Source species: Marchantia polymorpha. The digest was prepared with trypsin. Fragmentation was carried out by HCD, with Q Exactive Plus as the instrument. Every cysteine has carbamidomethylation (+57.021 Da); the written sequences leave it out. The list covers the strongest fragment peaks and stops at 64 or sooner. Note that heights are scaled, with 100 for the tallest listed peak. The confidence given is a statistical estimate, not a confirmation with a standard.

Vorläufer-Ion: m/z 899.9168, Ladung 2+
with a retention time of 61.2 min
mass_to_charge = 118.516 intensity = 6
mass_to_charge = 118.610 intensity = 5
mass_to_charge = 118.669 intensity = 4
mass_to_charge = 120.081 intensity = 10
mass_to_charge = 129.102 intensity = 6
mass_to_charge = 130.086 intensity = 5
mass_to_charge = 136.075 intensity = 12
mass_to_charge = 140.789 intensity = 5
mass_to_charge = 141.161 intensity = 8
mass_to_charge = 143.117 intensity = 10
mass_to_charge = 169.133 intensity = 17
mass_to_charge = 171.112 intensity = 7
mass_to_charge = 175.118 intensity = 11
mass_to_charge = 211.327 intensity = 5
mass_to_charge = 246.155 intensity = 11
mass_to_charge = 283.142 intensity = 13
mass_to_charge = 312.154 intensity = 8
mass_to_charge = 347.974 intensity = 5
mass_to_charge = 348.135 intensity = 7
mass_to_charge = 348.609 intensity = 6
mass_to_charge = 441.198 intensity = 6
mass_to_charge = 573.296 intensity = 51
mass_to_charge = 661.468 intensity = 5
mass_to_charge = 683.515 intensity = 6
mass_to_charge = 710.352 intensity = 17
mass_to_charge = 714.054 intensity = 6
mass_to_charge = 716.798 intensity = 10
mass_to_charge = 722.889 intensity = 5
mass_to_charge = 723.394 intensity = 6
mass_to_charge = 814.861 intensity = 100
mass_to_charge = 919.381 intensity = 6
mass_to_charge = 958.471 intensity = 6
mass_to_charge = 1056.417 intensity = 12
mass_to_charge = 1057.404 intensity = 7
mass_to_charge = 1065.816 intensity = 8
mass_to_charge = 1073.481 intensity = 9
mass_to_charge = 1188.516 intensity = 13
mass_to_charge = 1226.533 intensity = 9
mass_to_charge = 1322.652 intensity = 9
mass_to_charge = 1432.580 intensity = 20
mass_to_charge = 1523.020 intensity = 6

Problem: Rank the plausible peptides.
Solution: GLPVDEDDTFHPTEAR, 99%

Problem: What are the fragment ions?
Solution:
120.081 immonium F
143.117 a2
171.112 b2
175.118 y1
246.155 y2
312.154 int(PVD)
441.198 int(PVDE)
573.296 y5
710.352 y6
716.798 y12^2+
814.861 y14^2+
958.471 y8
1073.481 y9
1188.516 y10
1226.533 b11
1432.580 y12

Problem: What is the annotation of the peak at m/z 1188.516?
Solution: At m/z 1188.516: y10, corresponding to the last 10 residues (DDTFHPTEAR), charge 1+.